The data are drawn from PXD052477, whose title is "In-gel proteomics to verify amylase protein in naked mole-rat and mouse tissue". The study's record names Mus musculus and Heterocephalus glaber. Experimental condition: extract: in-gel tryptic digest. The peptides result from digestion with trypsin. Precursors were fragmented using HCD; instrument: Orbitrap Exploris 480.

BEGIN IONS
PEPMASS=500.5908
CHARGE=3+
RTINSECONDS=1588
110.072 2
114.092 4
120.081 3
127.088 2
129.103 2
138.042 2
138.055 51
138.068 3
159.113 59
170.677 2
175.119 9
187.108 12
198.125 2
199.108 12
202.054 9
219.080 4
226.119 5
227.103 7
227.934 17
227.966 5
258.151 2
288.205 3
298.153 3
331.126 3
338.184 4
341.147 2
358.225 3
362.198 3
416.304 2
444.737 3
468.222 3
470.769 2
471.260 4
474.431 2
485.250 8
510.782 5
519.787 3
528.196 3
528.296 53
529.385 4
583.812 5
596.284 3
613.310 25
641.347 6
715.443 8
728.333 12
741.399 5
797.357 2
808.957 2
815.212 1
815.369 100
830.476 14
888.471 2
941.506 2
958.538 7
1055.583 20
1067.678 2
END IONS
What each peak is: 175.119 -> y1, 219.080 -> b2, 288.205 -> y2, 341.147 -> int PQD, 358.225 -> y6^2, 416.304 -> y3, 470.769 -> y8-H2O^2, 471.260 -> y8-NH3^2, 519.787 -> y9-NH3^2, 528.296 -> y9^2, 529.385 -> y4, 583.812 -> y10-H2O^2, 641.347 -> y11^2, 715.443 -> y6, 830.476 -> y7, 941.506 -> y8-NH3, 958.538 -> y8, 1055.583 -> y9
Sequences that fit:
1. AM[+15.9949]PEPQDGELKIR - 0.99
PTMs: oxidation on M2; Precursor error: +3.7 ppm; Share of listed intensity explained: 28%; Bonds covered: 9 of 12; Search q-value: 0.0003; Order taken from the database: A1-M2, P3-E4, G8-E9
Probable second peptide in the scan: SVSDQFYR (2+, m/z 501.24): 187.108 -> b2, 338.184 -> y2, 485.250 -> y3, 613.310 -> y4, 728.333 -> y5, 815.369 -> y6